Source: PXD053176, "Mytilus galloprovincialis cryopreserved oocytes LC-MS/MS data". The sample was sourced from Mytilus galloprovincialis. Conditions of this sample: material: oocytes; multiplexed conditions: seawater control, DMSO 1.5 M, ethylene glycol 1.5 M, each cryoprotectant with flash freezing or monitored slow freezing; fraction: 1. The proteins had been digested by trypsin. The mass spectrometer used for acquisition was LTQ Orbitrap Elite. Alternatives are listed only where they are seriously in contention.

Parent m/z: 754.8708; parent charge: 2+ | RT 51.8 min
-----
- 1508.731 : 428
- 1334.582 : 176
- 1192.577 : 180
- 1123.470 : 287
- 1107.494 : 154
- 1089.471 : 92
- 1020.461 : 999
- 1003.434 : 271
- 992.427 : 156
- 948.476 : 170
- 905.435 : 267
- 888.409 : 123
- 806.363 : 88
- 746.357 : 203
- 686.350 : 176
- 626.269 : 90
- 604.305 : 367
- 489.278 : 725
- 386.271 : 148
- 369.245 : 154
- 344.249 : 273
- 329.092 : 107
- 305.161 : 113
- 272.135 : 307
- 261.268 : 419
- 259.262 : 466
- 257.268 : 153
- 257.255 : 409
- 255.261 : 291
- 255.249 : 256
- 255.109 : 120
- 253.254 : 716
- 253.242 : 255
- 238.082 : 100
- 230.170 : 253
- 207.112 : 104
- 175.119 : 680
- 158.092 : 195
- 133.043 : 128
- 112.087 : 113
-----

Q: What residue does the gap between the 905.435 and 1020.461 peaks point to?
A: Gap of 115.026 observed, consistent with residue mass 115.027 for aspartate (D).

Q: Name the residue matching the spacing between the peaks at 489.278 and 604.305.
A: Gap of 115.027 observed, consistent with residue mass 115.027 for aspartate (D).

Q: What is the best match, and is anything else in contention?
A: [TMT6plex]-RMGESDDSLNR [near certain, 99%]

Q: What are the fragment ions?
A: immonium R-NH3 (112.087), y1-NH3 (158.092), y1 (175.119), cleaved tag (230.170), y2-NH3 (272.135), b1 (386.271), y4 (489.278), y5 (604.305), b4-NH3 (686.350), prec-NH3++ (746.357), y7 (806.363), b6-NH3 (888.409), b6 (905.435), y9 (992.427), b7-NH3 (1003.434), b7 (1020.461), b8 (1107.494), y10 (1123.470), prec (1508.731)

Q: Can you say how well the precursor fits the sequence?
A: Computed m/z 754.8699, giving +1.2 ppm error.

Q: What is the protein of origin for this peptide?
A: 40S ribosomal protein S21 (MGAL_10B049522, A0A8B6CK63), residues 61 to 71.